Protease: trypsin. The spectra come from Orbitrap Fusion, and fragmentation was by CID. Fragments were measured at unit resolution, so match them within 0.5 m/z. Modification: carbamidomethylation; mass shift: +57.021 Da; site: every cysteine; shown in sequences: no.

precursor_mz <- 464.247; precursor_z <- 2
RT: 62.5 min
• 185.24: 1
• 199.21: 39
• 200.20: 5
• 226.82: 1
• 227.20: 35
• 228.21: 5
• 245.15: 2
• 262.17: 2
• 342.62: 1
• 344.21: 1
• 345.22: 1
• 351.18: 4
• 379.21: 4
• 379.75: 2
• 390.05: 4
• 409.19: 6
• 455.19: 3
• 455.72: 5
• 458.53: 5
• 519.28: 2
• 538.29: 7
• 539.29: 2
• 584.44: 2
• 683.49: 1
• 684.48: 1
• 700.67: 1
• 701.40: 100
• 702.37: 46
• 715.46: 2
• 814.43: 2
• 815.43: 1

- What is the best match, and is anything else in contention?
  IIYEFSR
Probability: 0.99

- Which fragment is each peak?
  701.40 (y5) | 702.37 (y5 13C) | 199.21 (a2) | 227.20 (b2) | 538.29 (y4) | 409.19 (y3) | 351.18 (y5^2) | 455.19 (precursor-H2O^2) | 814.43 (y6) | 519.28 (b4) | 539.29 (y4 13C) | 262.17 (y2) | 815.43 (y6 13C)

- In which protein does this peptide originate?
  Crinkler (CRN) family protein (AB1Y20_007406, A0AB34IUX1), residues 245 to 251 (shared; other genes: 1).